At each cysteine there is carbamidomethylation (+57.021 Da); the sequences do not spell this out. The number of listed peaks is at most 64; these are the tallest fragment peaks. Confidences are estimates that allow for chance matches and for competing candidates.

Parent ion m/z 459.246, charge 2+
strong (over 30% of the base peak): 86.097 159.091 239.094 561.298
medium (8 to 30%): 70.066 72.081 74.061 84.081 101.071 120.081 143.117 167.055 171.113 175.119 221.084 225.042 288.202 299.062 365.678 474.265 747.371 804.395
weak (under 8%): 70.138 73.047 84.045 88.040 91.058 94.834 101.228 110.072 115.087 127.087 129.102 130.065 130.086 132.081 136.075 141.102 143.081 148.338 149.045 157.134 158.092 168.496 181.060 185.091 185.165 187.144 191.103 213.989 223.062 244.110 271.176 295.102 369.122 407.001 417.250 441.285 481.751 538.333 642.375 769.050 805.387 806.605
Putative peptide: LGWSGELR (almost certain, 99%)
Bond coverage: 7 of 7 | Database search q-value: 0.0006 | Measured neutral mass: 916.477 Da
Peak identities: 84.045 immonium E-18, 86.097 immonium L/I, 143.117 a2, 158.092 y1-17, 159.091 immonium W, 171.113 b2, 175.119 y1, 244.110 internal-GW, 271.176 y2-17, 288.202 y2, 365.678 y6-17(2+), 417.250 y3, 474.265 y4, 561.298 y5, 747.371 y6, 804.395 y7

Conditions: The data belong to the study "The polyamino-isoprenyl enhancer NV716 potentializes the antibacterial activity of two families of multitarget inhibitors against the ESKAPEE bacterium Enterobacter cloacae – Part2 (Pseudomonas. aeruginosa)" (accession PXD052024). Organism(s): Pseudomonas aeruginosa BWHPSA046. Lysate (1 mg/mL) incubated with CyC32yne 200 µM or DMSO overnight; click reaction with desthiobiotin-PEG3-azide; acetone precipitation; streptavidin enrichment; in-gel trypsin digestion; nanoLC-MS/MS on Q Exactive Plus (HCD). Experimental condition: strain: PAO1; material: total cell lysate; extract: streptavidin enrichment of desthiobiotin-clicked proteins. Peptides were generated by digestion with trypsin. The mass spectrometer was Q Exactive Plus. Fragment peaks have been charge-reduced to 1+ wherever their charge could be determined.